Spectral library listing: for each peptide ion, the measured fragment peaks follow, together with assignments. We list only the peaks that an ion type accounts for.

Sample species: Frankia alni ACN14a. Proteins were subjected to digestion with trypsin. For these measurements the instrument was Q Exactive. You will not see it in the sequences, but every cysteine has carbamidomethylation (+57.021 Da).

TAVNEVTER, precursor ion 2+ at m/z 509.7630
72.082 | 651 imm(V)
74.061 | 194 a1
84.045 | 72 imm(E-H2O)
112.087 | 84 imm(R-NH3)
143.118 | 93 internal AV-CO
145.097 | 878 a2
158.093 | 40 y1-NH3
171.112 | 36 internal AV
173.092 | 1000 b2
173.129 | 137 internal VT-CO
175.119 | 517 y1
201.123 | 73 internal VT
214.118 | 99 internal VN
244.092 | 63 internal NE
272.162 | 40 b3
304.163 | 62 y2
343.161 | 69 internal VNE
405.208 | 266 y3
504.279 | 296 y4
615.318 | 160 y5-H2O
633.318 | 245 y5
715.371 | 41 b7
730.329 | 117 y6-NH3
747.363 | 814 y6
846.431 | 410 y7
Confidence in the match: secure, 99%

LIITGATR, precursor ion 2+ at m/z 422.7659
86.097 | 1000 imm(L/I)
175.119 | 78 y1
187.144 | 45 internal IT-CO
199.181 | 967 a2
215.139 | 61 internal IT
227.175 | 382 b2
259.139 | 39 y2-NH3
309.682 | 19 y6 2+
330.179 | 16 y3-NH3
347.205 | 20 y3
387.200 | 24 y4-NH3
404.225 | 223 y4
487.266 | 18 y5-H2O
488.249 | 20 y5-NH3
505.273 | 476 y5
600.347 | 30 y6-H2O
618.357 | 600 y6
Confidence in the match: secure, 99%